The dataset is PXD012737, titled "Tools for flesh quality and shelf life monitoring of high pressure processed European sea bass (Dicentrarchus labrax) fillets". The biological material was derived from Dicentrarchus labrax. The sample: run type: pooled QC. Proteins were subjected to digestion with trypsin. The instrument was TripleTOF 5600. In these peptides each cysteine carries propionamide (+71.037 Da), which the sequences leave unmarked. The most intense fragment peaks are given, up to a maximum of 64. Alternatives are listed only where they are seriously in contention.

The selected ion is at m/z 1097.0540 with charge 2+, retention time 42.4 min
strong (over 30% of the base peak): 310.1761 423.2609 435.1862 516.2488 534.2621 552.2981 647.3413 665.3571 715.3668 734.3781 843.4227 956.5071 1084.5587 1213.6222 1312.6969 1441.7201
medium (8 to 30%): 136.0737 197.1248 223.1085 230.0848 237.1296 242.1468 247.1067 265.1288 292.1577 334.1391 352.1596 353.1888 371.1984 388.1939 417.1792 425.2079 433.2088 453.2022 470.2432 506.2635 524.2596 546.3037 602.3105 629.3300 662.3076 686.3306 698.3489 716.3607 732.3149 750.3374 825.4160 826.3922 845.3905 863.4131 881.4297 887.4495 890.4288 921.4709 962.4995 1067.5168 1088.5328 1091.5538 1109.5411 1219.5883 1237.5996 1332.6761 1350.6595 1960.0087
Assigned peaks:
| m/z | ion |
|---|---|
| 310.1761 | y2 |
| 423.2609 | y3 |
| 552.2981 | y4 |
| 715.3668 | y5 |
| 843.4227 | y6 |
| 956.5071 | y7 |
| 1084.5587 | y8 |
| 1213.6222 | y9 |
| 1312.6969 | y10 |
| 1441.7201 | y11 |
| 921.4709 | y15²⁺ |
| 453.2022 | b4 |
| 665.3571 | b6 |
| 881.4297 | b8 |
| 1109.5411 | b10 |
| 1237.5996 | b11 |
| 1350.6595 | b12 |
| 698.3489 | y5-NH3 |
| 825.4160 | y6-H2O |
| 826.3922 | y6-NH3 |
| 334.1391 | b3-H2O |
| 435.1862 | b4-H2O |
| 534.2621 | b5-H2O |
| 647.3413 | b6-H2O |
| 734.3781 | b7-H2O |
| 863.4131 | b8-H2O |
| 962.4995 | b9-H2O |
| 1219.5883 | b11-H2O |
| 1332.6761 | b12-H2O |
| 1088.5328 | p-NH3²⁺ |
| 136.0737 | imm Y |
Rank 1: TSYTVLSEVEQIQYEIYK - confident
Chemical formula: C100H153N21O34
Monoisotopic mass: 2192.0889 Da
Mass error: +2.1 ppm
Intensity explained: 68%
Backbone bonds with an ion: 13 of 17
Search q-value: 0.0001
Species: Dicentrarchus labrax
Measured neutral mass: 2192.093 Da